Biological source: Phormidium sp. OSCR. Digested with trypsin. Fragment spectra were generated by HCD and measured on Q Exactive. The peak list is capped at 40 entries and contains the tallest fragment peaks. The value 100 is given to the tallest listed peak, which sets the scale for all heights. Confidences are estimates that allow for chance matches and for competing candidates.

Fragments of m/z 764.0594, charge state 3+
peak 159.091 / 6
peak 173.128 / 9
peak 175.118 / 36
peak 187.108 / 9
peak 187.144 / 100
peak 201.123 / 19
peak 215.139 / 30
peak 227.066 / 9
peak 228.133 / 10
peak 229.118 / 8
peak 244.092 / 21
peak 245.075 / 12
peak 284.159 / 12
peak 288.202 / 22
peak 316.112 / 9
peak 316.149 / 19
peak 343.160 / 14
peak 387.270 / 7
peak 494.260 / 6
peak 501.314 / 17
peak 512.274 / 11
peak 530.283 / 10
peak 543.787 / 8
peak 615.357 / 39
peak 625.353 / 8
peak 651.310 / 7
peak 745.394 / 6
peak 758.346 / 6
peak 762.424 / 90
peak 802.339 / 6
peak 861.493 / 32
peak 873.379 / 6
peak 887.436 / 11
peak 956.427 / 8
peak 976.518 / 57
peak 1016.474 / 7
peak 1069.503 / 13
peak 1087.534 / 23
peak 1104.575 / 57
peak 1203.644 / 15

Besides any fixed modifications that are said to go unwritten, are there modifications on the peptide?
Yes, report deamidation on N8.

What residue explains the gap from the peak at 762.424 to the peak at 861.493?
The separation is 99.069, consistent with valine (V) at residue mass 99.068.

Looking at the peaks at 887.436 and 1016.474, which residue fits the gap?
Gap: 129.038 | Match: glutamate (E) | Residue mass: 129.043

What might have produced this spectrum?
TISLDIEN(deam)EAVQDVFNNVLR (confidence 95%)

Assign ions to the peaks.
  187.144 a2
  762.424 y6
  976.518 y8
  1104.575 y9
  615.357 y5
  175.118 y1
  861.493 y7
  215.139 b2
  288.202 y2
  244.092 int QD
  316.149 int SLD
  201.123 int IS
  501.314 y4
  1203.644 y10
  343.160 int VQD
  1069.503 b10-H2O
  245.075 int EN(deam)
  284.159 b3-H2O
  887.436 b8
  512.274 b5-H2O
  228.133 int VQ
  530.283 b5
  227.066 int EN(deam)-H2O
  316.112 int N(deam)EA
  173.128 int IS-CO
  625.353 b6-H2O
  543.787 y9-H2O++
  229.118 int LD
  387.270 y3
  1016.474 b9
  745.394 y6-NH3

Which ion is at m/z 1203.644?
The signal at m/z 1203.644 is annotated y10: the last 10 residues (VQDVFNNVLR), charge 1+.

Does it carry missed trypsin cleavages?
Missed cleavages: none.

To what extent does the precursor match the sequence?
The theoretical m/z is 764.0569, which gives an error of +3.3 ppm.

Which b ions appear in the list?
b2, b5, b8 and b9.